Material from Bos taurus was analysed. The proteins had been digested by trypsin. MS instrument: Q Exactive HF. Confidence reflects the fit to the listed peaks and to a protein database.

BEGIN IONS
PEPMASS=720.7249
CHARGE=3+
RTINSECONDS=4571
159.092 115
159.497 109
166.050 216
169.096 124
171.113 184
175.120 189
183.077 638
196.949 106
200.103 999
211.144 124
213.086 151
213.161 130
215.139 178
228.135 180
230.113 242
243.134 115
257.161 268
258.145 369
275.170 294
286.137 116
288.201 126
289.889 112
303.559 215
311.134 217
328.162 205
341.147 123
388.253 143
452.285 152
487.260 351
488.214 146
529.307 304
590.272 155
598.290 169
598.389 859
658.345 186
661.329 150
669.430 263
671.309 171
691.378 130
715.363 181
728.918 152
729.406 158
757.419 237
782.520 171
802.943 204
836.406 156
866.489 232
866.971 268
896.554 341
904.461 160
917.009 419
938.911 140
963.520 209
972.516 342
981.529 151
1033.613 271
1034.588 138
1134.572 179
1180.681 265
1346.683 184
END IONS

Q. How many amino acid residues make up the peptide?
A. 19 residues in total.

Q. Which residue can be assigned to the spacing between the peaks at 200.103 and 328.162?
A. The observed gap, 128.059, agrees with the residue mass of glutamine (Q), 128.059.

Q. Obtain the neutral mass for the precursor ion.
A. Computed: 2159.153 Da. Method: (m/z − 1.00728) × 3.

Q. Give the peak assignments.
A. [(275.170, "y(2) +QK"), (388.253, "y(3) +L"), (598.389, "y(5) +PL"), (669.430, "y(6) +A"), (782.520, "y(7) +L"), (896.554, "y(8) +N"), (1033.613, "y(9) +H"), (1180.681, "y(10) +F"), (728.918, "y(12)²⁺ +YL"), (866.489, "y(15)²⁺ +GAF"), (917.009, "y(16)²⁺ +T"), (200.103, "b(2) +AQ"), (328.162, "b(3) +Q"), (257.161, "y(2)-H2O"), (258.145, "y(2)-NH3"), (972.516, "y(17)-NH3²⁺"), (183.077, "b(2)-NH3"), (311.134, "b(3)-NH3"), (169.096, "internal AP"), (211.144, "internal PL"), (228.135, "internal NL"), (230.113, "internal QT"), (452.285, "internal PLLQ")]

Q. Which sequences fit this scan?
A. AQQTGAFYLFHNLAPLLQK - very strong, 99%

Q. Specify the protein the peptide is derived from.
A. NAD(+) diphosphatase (NUDT13, Q1RMI9), residues 43 to 61.